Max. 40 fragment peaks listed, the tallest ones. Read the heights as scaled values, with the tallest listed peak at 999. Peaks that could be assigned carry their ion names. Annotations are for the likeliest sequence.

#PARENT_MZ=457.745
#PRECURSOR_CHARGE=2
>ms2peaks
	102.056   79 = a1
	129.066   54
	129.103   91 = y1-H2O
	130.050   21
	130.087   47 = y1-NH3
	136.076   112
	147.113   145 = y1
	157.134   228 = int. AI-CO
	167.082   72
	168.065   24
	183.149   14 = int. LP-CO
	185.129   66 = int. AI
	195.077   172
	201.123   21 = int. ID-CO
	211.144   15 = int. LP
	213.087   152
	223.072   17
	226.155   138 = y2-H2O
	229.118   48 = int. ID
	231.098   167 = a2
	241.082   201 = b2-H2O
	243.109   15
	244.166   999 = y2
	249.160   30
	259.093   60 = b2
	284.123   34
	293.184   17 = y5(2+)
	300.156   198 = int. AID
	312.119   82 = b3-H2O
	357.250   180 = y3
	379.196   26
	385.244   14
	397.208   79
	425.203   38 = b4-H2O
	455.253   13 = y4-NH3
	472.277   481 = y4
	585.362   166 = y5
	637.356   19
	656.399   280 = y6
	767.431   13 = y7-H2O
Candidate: EEAIDLPK
Reliability: 0.99
PTMs: none
Monoisotopic mass: 913.4757 Da
Explained intensity: 82%
Backbone bonds with an ion: 6 of 7
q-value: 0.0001
From protein: Phosphoglucomutase (pgcA, P18159)
Location: 511-518
Taxon: Bacillus subtilis
Precursor neutral mass: 913.475 Da

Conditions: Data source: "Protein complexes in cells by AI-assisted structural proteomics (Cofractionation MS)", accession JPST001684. The biological source of the sample is Bacillus subtilis subsp. subtilis str. 168. Recorded for this sample: strain: 168. Protease for the digest: trypsin. Recorded on Q Exactive.